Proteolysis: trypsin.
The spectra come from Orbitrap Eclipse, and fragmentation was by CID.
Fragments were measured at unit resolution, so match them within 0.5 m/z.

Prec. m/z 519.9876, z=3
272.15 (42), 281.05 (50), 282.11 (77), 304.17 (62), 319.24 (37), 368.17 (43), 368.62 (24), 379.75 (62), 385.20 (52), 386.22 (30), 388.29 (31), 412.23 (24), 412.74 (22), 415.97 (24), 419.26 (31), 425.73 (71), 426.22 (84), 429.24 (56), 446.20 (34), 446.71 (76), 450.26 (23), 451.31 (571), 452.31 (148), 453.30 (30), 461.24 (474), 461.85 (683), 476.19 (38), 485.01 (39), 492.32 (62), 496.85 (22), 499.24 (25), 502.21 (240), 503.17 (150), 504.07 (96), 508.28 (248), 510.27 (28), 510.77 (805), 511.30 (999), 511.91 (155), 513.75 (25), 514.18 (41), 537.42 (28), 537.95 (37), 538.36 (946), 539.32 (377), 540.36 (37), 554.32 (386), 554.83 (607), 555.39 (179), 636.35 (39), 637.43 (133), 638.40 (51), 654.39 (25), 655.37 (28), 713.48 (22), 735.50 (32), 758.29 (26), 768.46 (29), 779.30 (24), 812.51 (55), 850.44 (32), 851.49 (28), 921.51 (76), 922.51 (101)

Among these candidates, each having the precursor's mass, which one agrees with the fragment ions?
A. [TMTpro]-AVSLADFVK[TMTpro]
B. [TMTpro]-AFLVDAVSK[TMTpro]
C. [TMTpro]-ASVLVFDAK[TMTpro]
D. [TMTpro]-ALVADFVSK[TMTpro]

The peptide is [TMTpro]-AFLVDAVSK[TMTpro] (B).

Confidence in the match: very high, 99%
Peaks accounted for: y(5)^2 (412.23), b(5)^2 (426.22), y(1) (451.31), y(1) M+1 (452.31), b(6)^2 (461.24), y(6)^2 (461.85), b(7)-H2O^2 or b(7)-NH3^2 (502.21), b(7)^2 (511.30), y(2) (538.36), y(2) M+1 (539.32), b(8)^2 (554.32), b(3) (636.35), y(3) (637.43), y(3) M+1 (638.40), b(4) (735.50), b(5) (850.44), b(6) (921.51), y(6) (922.51)